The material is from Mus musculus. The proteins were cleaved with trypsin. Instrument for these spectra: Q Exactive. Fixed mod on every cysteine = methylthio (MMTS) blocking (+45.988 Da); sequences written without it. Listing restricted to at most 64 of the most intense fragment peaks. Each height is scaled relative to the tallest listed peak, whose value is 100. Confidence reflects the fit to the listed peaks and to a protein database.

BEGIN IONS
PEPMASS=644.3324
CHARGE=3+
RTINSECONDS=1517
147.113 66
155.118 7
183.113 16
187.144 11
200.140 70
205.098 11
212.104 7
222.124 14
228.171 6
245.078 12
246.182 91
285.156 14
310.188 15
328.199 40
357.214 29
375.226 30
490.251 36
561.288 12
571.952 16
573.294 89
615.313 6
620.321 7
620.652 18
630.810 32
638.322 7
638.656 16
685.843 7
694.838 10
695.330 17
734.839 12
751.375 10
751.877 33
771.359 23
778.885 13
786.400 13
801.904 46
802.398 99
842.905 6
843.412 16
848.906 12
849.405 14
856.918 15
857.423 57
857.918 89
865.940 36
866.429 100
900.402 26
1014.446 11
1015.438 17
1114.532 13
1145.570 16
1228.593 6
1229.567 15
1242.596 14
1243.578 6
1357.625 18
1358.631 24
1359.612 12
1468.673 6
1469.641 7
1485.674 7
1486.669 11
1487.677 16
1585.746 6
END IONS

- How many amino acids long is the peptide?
  Residue count: 17.

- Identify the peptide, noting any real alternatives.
  AKQTLEN[Deamidated]ERGELAN[Deamidated]EVK
Probability: 99%

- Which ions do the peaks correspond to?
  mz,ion
147.11,y1
183.11,b2-NH3
200.14,b2
228.17,y2-H2O
245.08,int(EN[Deamidated])
246.18,y2
310.19,b3-H2O
328.20,b3
357.21,y3-H2O
375.23,y3
490.25,y4
561.29,y5
573.29,y10++
620.65,y16+++
630.81,y11++
638.32,prec-H2O+++
638.66,prec-NH3+++
685.84,b12++
695.33,y12++
751.88,y13++
778.89,b14++
786.40,b7
802.40,y14++
843.41,b15++
857.42,y15-H2O++
857.92,y15-NH3++
866.43,y15++
1145.57,y10
1242.60,y11-H2O
1243.58,y11-NH3